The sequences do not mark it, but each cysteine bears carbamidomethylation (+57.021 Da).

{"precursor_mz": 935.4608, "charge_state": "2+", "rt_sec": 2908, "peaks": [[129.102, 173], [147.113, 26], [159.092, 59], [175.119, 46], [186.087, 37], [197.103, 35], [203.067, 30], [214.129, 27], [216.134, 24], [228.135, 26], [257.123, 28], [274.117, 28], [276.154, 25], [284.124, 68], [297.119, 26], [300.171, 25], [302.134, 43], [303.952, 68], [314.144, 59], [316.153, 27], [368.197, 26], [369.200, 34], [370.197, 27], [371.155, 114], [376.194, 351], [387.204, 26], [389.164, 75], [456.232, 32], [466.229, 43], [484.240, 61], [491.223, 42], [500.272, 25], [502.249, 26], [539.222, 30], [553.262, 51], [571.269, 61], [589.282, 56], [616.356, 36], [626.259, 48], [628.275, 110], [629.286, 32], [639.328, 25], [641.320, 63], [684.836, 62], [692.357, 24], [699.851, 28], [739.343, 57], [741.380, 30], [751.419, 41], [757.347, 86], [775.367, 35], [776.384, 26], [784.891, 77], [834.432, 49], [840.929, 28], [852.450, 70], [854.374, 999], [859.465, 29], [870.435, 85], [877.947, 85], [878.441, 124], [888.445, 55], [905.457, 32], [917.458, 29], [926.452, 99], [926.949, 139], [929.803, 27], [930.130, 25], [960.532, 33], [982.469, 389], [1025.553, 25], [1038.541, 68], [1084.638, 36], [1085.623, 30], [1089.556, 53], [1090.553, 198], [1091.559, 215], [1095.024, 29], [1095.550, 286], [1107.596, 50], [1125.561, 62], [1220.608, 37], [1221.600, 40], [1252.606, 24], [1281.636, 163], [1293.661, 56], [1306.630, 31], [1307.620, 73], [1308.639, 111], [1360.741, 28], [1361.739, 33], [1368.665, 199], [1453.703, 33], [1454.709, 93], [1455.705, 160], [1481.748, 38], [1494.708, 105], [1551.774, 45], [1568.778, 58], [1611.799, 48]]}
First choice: DSVSLSWLKPEHDGGSR (prob. 99%)
Elemental formula: C80H124N24O28
Theoretical neutral mass: 1868.9017 Da
Precursor mass error: +2.9 ppm
Matched intensity: 61%
Bond coverage: 14 of 16
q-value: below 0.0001
Residues whose order the peaks leave open: P10-E11, G15-S16
Identified fragments:
159.092 immonium W
175.119 y1
203.067 b2
274.117 internal SW
284.124 b3-H2O
300.171 internal WL
302.134 b3
371.155 b4-H2O
376.194 y4
387.204 internal LSW
389.164 b4
484.240 b5-H2O
491.223 y5
502.249 b5
571.269 b6-H2O
589.282 b6
628.275 y6
641.320 y11 2+
684.836 y12 2+
739.343 b13-NH3 2+
741.380 y13 2+
757.347 b7-H2O
775.367 b7
776.384 b14 2+
784.891 y14 2+
834.432 y15 2+
854.374 y8
870.435 b8-H2O
877.947 y16 2+
878.441 y16 2+ 13C
888.445 b8
926.452 parent-H2O 2+
926.949 parent-NH3 2+
982.469 y9
1095.550 y10
1281.636 y11
1368.665 y12
1481.748 y13
1494.708 b13
1568.778 y14
Further peaks fit a co-eluting peptide: GRPTPEITWSKEEGEFTDKVQIEK (3+, m/z 935.47): y1 147.113, b2 214.129, y2 276.154, y8 960.532, b9 1038.541, b10 1125.561, y11 1293.661

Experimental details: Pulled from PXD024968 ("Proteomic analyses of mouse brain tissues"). Sample: Mus musculus. Digestion of the proteins employed trypsin. The instrument in this experiment was Q Exactive HF; ions were fragmented by HCD.